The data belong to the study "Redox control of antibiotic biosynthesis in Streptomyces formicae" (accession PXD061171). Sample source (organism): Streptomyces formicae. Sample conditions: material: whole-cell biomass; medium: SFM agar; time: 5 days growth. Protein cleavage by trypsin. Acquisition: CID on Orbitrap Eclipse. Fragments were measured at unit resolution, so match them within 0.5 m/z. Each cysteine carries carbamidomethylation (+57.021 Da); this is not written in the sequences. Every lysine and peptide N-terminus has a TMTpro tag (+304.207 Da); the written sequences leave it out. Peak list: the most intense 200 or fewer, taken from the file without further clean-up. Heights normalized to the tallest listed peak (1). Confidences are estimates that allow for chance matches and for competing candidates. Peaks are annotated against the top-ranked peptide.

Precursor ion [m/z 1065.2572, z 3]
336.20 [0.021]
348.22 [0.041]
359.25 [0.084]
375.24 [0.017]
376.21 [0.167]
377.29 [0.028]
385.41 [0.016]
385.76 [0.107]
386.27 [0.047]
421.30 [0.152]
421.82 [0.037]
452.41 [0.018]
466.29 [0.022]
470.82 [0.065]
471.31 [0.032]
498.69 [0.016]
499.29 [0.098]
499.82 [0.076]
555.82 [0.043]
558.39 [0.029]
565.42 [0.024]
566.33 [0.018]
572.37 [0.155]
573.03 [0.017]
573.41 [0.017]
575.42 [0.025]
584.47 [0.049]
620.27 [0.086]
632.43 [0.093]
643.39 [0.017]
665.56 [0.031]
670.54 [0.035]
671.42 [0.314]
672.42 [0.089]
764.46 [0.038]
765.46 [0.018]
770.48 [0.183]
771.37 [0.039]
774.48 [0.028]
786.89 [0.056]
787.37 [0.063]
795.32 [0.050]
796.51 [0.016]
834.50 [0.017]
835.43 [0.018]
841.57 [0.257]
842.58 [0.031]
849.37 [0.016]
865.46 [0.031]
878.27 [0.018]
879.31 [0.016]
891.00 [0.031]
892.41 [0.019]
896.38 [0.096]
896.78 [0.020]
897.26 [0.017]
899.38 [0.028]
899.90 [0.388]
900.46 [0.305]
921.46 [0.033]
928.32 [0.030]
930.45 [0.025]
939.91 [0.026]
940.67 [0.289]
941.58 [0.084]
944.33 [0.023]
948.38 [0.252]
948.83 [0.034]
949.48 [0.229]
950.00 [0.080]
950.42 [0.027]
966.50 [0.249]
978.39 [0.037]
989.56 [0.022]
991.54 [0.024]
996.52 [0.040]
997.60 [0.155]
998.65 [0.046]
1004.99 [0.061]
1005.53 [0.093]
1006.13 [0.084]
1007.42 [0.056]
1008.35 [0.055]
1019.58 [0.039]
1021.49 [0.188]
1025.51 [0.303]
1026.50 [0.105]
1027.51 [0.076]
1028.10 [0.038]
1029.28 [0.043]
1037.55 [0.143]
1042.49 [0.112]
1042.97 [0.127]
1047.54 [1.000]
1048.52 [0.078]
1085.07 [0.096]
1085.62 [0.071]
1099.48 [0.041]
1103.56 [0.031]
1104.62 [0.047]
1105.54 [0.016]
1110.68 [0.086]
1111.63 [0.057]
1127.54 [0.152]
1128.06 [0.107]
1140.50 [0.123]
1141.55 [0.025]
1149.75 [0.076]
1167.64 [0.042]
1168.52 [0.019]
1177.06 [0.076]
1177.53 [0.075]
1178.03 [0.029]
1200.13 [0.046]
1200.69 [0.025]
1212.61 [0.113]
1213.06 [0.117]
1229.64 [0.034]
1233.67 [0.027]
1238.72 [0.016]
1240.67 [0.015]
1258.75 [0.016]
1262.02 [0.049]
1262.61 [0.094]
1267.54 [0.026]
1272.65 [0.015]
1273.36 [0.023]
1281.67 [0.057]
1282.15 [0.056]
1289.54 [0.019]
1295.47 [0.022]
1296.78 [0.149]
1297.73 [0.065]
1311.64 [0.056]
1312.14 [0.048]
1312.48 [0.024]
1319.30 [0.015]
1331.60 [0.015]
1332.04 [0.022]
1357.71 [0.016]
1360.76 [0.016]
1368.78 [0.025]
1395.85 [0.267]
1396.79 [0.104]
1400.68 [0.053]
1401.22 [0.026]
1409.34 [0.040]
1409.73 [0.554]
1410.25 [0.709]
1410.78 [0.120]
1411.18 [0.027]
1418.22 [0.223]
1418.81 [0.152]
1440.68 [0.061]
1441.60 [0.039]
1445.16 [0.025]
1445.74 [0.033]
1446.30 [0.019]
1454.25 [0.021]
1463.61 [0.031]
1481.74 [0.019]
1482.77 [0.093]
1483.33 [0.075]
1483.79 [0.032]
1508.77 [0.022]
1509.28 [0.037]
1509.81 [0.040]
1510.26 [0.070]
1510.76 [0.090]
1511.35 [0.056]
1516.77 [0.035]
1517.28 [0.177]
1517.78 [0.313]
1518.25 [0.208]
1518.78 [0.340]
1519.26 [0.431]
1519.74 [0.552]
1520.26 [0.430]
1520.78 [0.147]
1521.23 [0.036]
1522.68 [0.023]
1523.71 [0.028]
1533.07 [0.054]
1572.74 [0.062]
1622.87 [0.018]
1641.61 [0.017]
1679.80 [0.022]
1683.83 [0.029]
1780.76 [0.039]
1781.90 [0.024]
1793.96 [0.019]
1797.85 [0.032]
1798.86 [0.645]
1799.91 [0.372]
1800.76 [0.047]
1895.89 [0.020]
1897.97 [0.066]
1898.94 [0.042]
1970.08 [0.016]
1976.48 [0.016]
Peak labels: 359.25 y3 +ALR, 632.43 y6 +GTD, 795.32 y7 +Y, 896.38 y8 +T, 1025.51 y9 +E, 1140.50 y10 +D, 1572.74 y11 +K, 1798.86 y13 +PE, 899.90 y13++, 1897.97 y14 +V, 1042.97 y16++ +GE, 1127.54 y18++ +GL, 1213.06 y20++ +AV, 1262.61 y21++ +V, 1410.25 y24++ +PVV, 376.21 b1 +A, 572.37 b3 +PV, 671.42 b4 +V, 770.48 b5 +V, 385.76 b5++, 841.57 b6 +A, 421.30 b6++, 997.60 b8 +VG, 499.29 b8++, 1110.68 b9 +L, 1167.64 b10 +G, 1296.78 b11 +E, 1395.85 b12 +V, 1085.07 b16++, 1418.22 b22++, 1510.76 b24++ +AL, 348.22 a1, 940.67 b7 or y14-H2O++, 377.29 b1 iso1, 672.42 b4 iso1, 771.37 b5 iso1, 796.51 y7 iso1, 842.58 b6 iso1, 998.65 b8 iso1, 1026.50 y9 iso1, 1111.63 b9 iso1, 1141.55 y10 iso1, 1168.52 b10 iso1, 1297.73 b11 iso1, 1396.79 b12 iso1, 1799.91 y13 iso1, 1898.94 y14 iso1
Possible peptides:
#1 APVVVAVGLGEVPEKDETYGTDALR 0.99
Mods: only the fixed ones
Elemental formula: C130[13C]14H235N31[15N]4O45
Monoisotopic mass: 3192.7527 Da
Mass error: -0.9 ppm
Protein's organism: Streptomyces formicae
Measured neutral mass: 3192.750 Da
Order not shown by the fragments: P2-V3, P13-E14, G20-D22, A23-L24